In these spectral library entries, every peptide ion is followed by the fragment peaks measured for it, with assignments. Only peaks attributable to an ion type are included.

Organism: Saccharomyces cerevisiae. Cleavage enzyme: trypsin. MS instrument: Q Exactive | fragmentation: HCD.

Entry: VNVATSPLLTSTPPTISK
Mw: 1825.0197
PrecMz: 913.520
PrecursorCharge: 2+
peakList:
  - [129.102, 20, "y(1)-18"]
  - [186.122, 6, "a(2)"]
  - [214.117, 55, "b(2)"]
  - [234.144, 6, "y(2)"]
  - [285.154, 6, "int NVA"]
  - [313.187, 28, "b(3)"]
  - [554.291, 9, "b(6)-18"]
  - [624.364, 8, "y(6)-18"]
  - [642.385, 100, "y(6)"]
  - [743.434, 8, "y(7)"]
  - [830.464, 7, "y(8)"]
  - [931.505, 23, "y(9)"]
  - [1044.575, 5, "y(10)"]
  - [1254.728, 53, "y(12)"]
  - [1341.750, 18, "y(13)"]
  - [1442.836, 7, "y(14)"]
Certainty: 90%

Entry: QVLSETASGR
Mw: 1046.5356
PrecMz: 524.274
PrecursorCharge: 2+
peakList:
  - [84.045, 10, "E-18 immonium"]
  - [86.097, 100, "L/I immonium"]
  - [175.118, 13, "y(1)"]
  - [200.139, 50, "a(2)"]
  - [210.124, 26, "b(2)-18"]
  - [228.134, 23, "b(2)"]
  - [390.208, 12, "y(4)"]
  - [491.256, 34, "y(5)"]
  - [515.268, 28, "prec-18(2+)"]
  - [620.297, 21, "y(6)"]
  - [707.329, 55, "y(7)"]
  - [820.415, 56, "y(8)"]
Certainty: 99%

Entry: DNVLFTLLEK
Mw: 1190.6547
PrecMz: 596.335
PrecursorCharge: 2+
peakList:
  - [86.096, 55, "L/I immonium"]
  - [120.079, 11, "F immonium"]
  - [129.102, 6, "y(1)-18"]
  - [147.113, 7, "y(1)"]
  - [202.081, 7, "a(2)"]
  - [212.067, 7, "b(2)-18"]
  - [213.051, 9, "b(2)-17"]
  - [230.076, 100, "b(2)"]
  - [258.143, 9, "y(2)-18"]
  - [276.155, 6, "y(2)"]
  - [329.145, 13, "b(3)"]
  - [362.207, 8, "int LFT"]
  - [389.238, 8, "y(3)"]
  - [750.444, 32, "y(6)"]
  - [863.518, 9, "y(7)"]
Certainty: 99%